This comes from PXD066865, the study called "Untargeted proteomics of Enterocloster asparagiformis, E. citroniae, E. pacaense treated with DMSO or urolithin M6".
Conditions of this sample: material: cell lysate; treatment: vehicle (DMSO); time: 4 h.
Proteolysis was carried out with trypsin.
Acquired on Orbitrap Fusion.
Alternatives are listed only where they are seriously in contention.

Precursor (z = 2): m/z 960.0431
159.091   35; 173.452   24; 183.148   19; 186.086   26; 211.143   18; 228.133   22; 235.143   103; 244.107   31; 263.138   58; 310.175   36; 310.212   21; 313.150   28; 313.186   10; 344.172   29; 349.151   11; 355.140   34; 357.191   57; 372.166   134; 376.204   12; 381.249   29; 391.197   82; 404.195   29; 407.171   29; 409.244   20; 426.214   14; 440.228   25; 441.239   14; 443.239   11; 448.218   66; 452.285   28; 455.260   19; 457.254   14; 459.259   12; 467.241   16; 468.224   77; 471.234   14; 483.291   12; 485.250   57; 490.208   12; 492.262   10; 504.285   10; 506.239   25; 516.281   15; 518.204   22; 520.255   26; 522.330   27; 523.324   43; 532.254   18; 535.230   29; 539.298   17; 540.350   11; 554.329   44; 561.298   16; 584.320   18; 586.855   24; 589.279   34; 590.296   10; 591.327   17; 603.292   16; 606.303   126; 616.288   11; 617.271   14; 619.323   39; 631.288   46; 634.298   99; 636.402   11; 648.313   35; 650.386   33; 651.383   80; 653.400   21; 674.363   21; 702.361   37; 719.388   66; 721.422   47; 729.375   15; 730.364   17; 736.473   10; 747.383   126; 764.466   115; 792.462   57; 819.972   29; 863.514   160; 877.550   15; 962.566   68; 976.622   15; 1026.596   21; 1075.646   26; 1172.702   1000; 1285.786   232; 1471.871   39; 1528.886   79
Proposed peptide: YVQGWLPIVAAAQLVYK [firm, 99%]
Modifications: none
Molecular formula: C94H143N21O22
Monoisotopic mass: 1918.0717 Da
Matched intensity: 68%
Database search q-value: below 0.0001
Source protein: Phosphotransferase (ABID13_002155, A0A3E2V3K6)
Protein positions: 215-231
Taxon: Enterocloster citroniae
Residues the ladder does not order: Y1-V2, V9-A10, Y16-K17
Matched peaks: 159.091 [immonium W], 183.148 [internal-LP-CO], 186.086 [internal-QG], 211.143 [internal-LP], 228.133 [internal-VQ], 235.143 [a2], 244.107 [internal-GW], 263.138 [b2], 310.175 [y2], 310.212 [internal-PIV], 313.186 [internal-AQL], 357.191 [internal-GWL], 372.166 [internal-QGW], 381.249 [internal-PIVA], 391.197 [b3], 409.244 [y3], 448.218 [b4], 452.285 [internal-PIVAA], 471.234 [internal-VQGW], 485.250 [internal-QGWL], 504.285 [internal-QLVY], 522.330 [y4], 523.324 [internal-PIVAAA], 586.855 [y11++], 606.303 [a5], 616.288 [b5-H2O], 617.271 [b5-NH3], 634.298 [b5], 650.386 [y5], 719.388 [a6], 721.422 [y6], 729.375 [b6-H2O], 747.383 [b6], 792.462 [y7], 962.566 [y9], 1075.646 [y10], 1172.702 [y11], 1285.786 [y12], 1471.871 [y13], 1528.886 [y14]